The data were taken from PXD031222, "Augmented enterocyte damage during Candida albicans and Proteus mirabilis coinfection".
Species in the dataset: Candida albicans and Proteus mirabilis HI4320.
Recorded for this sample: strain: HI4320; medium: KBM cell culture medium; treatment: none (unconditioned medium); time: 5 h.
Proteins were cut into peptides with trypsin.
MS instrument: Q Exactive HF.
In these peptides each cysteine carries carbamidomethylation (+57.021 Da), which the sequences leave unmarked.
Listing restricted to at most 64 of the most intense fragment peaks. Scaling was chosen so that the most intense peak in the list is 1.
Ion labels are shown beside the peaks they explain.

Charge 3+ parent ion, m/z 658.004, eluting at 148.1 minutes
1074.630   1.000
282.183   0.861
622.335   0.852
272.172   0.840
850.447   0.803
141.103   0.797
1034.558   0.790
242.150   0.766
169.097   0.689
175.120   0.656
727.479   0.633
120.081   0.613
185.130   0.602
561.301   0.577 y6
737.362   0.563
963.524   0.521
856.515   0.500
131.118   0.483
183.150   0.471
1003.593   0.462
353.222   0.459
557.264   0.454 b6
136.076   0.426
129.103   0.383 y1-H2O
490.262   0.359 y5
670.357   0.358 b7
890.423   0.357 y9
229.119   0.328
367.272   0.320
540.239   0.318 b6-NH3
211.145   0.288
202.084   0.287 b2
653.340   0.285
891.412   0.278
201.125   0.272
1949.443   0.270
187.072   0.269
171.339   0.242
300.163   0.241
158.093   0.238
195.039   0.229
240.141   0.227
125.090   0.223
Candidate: NSGAQVIIADIDDVAGNATK, highly likely, 90%
PTMs: none | Monoisotopic mass: 1970.9909 Da | Cleavages seen: 6 of 19 | From protein: Probable short chain dehydrogenase (PMI3202, B4F158) | Residues: 28-47 | Protein's organism: Proteus mirabilis | Order not fixed by the main ion series: N1-S2, G3-V6, I8-I11, D12-V14, G16-K20
Another precursor seems to contribute: APIALLDFAASAR, 2+, precursor 658.37. Ions: b2 = 169.10, y1 = 175.12, b3 = 282.18, b4 = 353.22, y6 = 622.34, y7 = 737.36, y8 = 850.45, y9 = 963.52, y10 = 1034.56